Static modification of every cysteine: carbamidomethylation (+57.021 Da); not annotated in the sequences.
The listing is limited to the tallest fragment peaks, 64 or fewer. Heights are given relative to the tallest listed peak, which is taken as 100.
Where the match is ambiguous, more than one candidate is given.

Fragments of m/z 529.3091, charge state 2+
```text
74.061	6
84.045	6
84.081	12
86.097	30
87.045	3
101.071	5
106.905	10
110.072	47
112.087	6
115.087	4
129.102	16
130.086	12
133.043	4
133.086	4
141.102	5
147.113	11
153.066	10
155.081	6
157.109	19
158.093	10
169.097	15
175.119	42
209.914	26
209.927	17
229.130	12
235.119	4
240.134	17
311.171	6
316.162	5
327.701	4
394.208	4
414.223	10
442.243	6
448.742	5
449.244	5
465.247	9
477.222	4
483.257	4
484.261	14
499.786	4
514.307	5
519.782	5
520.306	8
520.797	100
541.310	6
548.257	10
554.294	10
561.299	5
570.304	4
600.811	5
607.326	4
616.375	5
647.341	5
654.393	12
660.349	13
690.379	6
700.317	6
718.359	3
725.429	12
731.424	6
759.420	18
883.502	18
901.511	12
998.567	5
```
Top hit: RGVEVLASAR [firm, 99%]
Modifications: none | Chemical formula: C44H80N16O14 | Calculated mass: 1056.6040 Da | Error: -0.3 ppm | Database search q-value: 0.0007 | Species: Cupriavidus necator | Neutral mass: 1056.604 Da
Peak annotations: 520.797: prec-NH3++, 175.119: y1+, 86.097: imm(L/I), 157.109: y1-H2O+, 883.502: b9+, 725.429: b7+, 901.511: y9+, 654.393: b6+, 229.130: y2-NH3+, 158.093: y1-NH3+, 520.306: prec-H2O++, 112.087: imm(R-NH3), 84.045: imm(E-H2O), 541.310: b5+, 442.243: b4+, 616.375: y6+, 316.162: y3-NH3+, 327.701: b6++

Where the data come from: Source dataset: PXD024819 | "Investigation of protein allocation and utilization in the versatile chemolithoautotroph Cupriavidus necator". The material is from Cupriavidus necator H16. Sample details: strain: H16 (DSM 428); genome: GCA_000009285.2; material: whole cells; setting: chemostat steady state; medium: minimal medium, ammonium limitation (fructose carbon source); dilution rate: 0.20 per hour. Enzymatic digestion was performed using trypsin. Which instrument and fragmentation? Q Exactive HF and HCD.